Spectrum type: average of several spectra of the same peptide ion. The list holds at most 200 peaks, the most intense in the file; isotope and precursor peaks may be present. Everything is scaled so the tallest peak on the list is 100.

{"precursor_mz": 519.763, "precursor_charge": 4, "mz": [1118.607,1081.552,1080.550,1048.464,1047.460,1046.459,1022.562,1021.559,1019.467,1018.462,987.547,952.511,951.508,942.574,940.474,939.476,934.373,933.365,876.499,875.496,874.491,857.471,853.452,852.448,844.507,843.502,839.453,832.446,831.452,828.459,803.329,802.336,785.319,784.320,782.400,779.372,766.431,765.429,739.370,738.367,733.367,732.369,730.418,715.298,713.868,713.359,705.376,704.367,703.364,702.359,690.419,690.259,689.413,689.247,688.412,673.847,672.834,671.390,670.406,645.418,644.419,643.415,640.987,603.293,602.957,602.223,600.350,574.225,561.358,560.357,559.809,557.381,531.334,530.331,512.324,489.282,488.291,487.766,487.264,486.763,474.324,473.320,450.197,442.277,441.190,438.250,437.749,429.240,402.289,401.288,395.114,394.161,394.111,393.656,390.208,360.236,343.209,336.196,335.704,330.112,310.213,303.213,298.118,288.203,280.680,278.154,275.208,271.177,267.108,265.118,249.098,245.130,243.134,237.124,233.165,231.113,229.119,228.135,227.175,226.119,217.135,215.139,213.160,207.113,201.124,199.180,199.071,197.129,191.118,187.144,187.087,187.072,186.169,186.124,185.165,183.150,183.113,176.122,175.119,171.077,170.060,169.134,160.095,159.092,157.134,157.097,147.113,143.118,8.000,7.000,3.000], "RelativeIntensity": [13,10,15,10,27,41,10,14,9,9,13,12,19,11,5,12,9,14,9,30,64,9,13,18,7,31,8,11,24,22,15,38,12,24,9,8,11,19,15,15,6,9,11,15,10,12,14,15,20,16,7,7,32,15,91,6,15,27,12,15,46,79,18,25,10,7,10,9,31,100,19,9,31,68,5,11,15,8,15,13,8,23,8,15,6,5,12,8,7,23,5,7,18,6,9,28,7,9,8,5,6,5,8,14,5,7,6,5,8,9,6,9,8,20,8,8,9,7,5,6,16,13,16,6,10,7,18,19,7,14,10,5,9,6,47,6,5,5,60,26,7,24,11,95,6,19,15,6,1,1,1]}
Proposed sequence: GVIDEHGYSPFWQSLGKR, probability 0.99
Chemical formula: C95H138N26O27; Stretches of unproven order: G1-V2, D4-S9
Assigned peaks:
- y1, 175.119
- y2, 303.213
- y3, 360.236
- y4, 473.320
- y5, 560.357
- y5++, 280.680
- y6, 688.412
- y7, 874.491
- y7++, 437.749
- y8, 1021.559
- y9, 1118.607
- y9++, 559.809
- y15+++, 602.957
- b2, 157.097
- y3-NH3, 343.209
- y6-H2O, 670.406
- y6-NH3, 671.390
- y6-H2O++, 335.704
- y6-NH3++, 336.196
- y7-NH3, 857.471
- y7-NH3++, 429.240
- immonium W, 159.092
- immonium W M+1, 160.095
- y1 M+1, 176.122
- y7++ M+1, 438.250
- y4 M+1, 474.324
- y5 M+1, 561.358
- y6 M+1, 689.413
- y6 M+2, 690.419
- y7 M+1, 875.496
- y7 M+2, 876.499
- y8 M+1, 1022.562

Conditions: The biological material was derived from Escherichia coli. MS/MS fragmentation: HCD.